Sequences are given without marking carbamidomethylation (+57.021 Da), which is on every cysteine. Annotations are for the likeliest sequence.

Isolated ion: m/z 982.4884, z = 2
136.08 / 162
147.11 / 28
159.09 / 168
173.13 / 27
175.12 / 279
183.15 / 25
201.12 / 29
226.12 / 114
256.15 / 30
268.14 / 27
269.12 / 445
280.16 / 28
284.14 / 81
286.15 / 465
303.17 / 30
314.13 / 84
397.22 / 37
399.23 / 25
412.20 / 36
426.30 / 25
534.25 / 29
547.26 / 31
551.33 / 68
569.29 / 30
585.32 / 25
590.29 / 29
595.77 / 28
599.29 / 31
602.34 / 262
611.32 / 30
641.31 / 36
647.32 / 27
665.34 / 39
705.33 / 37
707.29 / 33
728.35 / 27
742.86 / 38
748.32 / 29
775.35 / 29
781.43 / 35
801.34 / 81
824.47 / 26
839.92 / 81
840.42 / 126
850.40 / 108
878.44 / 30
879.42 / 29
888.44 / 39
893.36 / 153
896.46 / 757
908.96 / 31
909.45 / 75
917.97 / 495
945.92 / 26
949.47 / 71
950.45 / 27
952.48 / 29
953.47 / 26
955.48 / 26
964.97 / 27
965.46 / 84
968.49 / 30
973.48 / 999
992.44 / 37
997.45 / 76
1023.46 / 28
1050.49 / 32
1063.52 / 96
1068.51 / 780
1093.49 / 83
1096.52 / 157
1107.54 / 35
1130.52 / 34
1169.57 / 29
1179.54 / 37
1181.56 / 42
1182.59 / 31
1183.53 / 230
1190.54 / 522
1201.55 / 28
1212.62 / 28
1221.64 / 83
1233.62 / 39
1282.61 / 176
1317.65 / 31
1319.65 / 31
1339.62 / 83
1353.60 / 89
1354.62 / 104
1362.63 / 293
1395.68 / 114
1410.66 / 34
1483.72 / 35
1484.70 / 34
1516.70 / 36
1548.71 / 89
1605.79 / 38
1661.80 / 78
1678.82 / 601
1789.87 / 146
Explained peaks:
immonium Y: 136.08
immonium W: 159.09
y1: 175.12
internal-PW-CO: 256.15
b2-H2O: 268.14
b2-NH3: 269.12
internal-PW: 284.14
b2: 286.15
y2: 303.17
internal-PWL: 397.22
y3-NH3: 399.23
b4: 569.29
y4-NH3: 585.32
y4: 602.34
internal-PWLVD: 611.32
b5-NH3: 665.34
b6: 781.43
y13^2: 839.92
y13^2 13C: 840.42
b7-H2O: 878.44
b7: 896.46
y14-H2O^2: 908.96
y14-NH3^2: 909.45
y14^2: 917.97
p-H2O^2: 973.48
y8: 1068.51
y9: 1183.53
y10: 1282.61
b11: 1362.63
y11: 1395.68
b12: 1548.71
b13: 1661.80
y13: 1678.82
b14: 1789.87
Possible identities:
* ERPWLVDSYSEWLQR (99%)
PTMs: none; Chemical formula: C90H130N24O26; Intensity explained: 67%; Backbone bonds with an ion: 10 of 14; Precursor neutral mass: 1962.962 Da; Order not shown by the fragments: P3-W4, S8-E11

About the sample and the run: The sample was obtained from Homo sapiens. The sample: run type: fraction series; strain: Hep3B; material: cells; health: hepatocellular carcinoma; method: Q Exactive, data-dependent LC-MS/MS; fraction: fraction 13. Fragmentation technique: HCD.